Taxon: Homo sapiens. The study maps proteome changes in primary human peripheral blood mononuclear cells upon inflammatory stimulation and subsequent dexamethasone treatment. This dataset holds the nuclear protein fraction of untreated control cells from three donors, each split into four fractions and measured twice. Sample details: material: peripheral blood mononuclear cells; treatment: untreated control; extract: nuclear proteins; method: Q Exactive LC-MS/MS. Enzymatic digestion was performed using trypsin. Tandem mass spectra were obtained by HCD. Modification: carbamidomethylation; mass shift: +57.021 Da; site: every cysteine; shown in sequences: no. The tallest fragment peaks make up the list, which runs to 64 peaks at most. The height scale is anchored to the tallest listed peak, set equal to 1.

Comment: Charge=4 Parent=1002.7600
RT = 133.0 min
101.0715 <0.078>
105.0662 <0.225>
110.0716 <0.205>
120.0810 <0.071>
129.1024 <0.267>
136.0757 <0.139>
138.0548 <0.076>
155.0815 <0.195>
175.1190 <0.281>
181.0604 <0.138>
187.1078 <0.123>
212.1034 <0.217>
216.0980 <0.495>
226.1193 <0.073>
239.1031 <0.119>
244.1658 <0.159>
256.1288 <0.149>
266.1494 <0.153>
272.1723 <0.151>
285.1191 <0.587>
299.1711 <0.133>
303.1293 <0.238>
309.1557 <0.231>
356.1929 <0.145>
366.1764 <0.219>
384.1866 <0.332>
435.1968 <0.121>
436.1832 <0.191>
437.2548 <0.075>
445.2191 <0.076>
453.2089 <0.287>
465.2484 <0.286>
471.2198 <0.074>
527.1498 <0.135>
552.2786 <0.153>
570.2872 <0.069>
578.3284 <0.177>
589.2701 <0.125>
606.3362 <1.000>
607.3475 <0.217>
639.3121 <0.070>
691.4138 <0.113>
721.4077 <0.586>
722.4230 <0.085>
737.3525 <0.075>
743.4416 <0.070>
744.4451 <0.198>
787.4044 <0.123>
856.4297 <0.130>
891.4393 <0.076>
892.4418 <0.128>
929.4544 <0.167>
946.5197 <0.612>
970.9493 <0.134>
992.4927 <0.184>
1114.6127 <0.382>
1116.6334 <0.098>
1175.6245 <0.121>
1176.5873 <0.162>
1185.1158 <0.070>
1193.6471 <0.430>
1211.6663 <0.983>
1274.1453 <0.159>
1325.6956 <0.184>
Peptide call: SQSVSVSGPGPGPGPGLCPGPN(+0.98)VLLNQQNPPAPQPQHLAR
Conf.: long shot, 15%
Alternatives: SQSVSVSGPGPGPGPGLCPGPNVLLN(+0.98)QQNPPAPQPQHLAR (long shot, 15%); SQSVSVSGPGPGPGPGLCPGPNVLLNQQNPPAPQPQHLAR as its M+1 isotope (long shot, 10%); SQSVSVSGPGPGPGPGLCPGPNVLLNQ(+0.98)QNPPAPQPQHLAR (long shot, 10%)
Measured neutral mass: 4007.011 Da
Peaks accounted for, taking the likeliest candidate:
- y11++, 606.3362
- y11, 1211.6663
- y8, 946.5197
- b3-H2O, 285.1191
- y6, 721.4077
- b2, 216.0980
- y10, 1114.6127
- b4-H2O, 384.1866
- y8-NH3++, 465.2484
- y1, 175.1190
- b3, 303.1293
- int(NPP), 309.1557
- int(NP), 212.1034
- immonium H, 110.0716
- int(GP), 155.0815
- y12, 1325.6956
- y23++, 1274.1453
- int(PPA), 266.1494
- int(LNQ), 356.1929
- int(SV), 187.1078
- immonium Q, 101.0715
- b5-H2O, 471.2198
- int(PQ), 226.1193
- b6-H2O, 570.2872